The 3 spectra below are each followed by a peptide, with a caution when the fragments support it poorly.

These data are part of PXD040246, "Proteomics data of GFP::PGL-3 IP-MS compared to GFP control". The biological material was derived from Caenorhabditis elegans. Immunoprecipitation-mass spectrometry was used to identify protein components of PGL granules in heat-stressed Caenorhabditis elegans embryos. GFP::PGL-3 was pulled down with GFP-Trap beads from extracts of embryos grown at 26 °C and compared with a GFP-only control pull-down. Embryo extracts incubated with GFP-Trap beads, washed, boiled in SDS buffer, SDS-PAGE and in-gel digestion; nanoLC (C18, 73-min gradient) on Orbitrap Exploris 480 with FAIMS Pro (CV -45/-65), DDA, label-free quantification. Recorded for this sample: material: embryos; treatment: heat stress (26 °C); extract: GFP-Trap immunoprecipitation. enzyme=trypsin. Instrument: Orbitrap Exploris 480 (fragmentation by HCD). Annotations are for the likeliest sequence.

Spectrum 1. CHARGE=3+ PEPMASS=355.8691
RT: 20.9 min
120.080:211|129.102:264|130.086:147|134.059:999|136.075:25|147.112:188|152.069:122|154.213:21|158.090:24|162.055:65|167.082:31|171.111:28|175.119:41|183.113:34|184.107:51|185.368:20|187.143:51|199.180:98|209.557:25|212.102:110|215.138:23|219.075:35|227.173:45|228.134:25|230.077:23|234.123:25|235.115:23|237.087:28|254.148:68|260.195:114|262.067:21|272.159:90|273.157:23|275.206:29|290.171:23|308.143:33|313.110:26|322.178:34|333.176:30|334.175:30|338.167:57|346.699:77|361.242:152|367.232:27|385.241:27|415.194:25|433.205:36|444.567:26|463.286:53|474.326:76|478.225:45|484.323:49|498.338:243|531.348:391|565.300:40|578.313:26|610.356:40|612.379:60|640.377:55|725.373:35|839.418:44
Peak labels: imm(F) = 120.080, y1-H2O+ = 129.102, y1-NH3+ = 130.086, y1+ = 147.112, a2+ = 199.180, b2+ = 227.173, y2+ = 275.206, y4+ = 463.286, y5+ = 610.356, y6+ = 725.373, y7+ = 839.418
ID: LLNDFSTKK
Conf.: highly likely
Other contenders: -
Mods: none | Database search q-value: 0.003 | Organism: Caenorhabditis elegans

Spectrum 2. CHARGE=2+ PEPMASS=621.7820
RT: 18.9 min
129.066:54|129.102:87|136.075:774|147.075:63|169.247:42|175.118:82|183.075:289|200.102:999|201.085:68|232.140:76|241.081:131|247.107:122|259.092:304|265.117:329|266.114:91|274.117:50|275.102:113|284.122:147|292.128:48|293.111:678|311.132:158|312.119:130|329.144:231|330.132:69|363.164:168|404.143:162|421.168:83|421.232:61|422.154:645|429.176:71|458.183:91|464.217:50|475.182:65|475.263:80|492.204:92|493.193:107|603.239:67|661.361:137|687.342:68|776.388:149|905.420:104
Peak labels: no assignments
ID: no peptide assigned

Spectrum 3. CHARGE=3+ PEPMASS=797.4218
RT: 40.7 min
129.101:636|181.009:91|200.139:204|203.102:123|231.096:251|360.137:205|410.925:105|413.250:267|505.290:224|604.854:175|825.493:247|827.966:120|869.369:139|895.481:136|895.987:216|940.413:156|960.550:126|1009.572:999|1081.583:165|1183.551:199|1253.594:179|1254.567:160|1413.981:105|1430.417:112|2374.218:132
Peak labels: AK internal = 200.139, a2+ = 203.102, b2+ = 231.096, b3+ = 360.137, y8++ = 413.250, y10++ = 505.290, y12++ = 604.854, y8+ = 825.493, b7+ = 869.369, y17++ = 895.481, y17++ M+1 = 895.987, b8+ = 940.413, y10+ = 1009.572
ID: TEELQHMALEAKPSPQALGALR
Conf.: highly likely
Other contenders: -
Mods: none | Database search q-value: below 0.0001 | Organism: Caenorhabditis elegans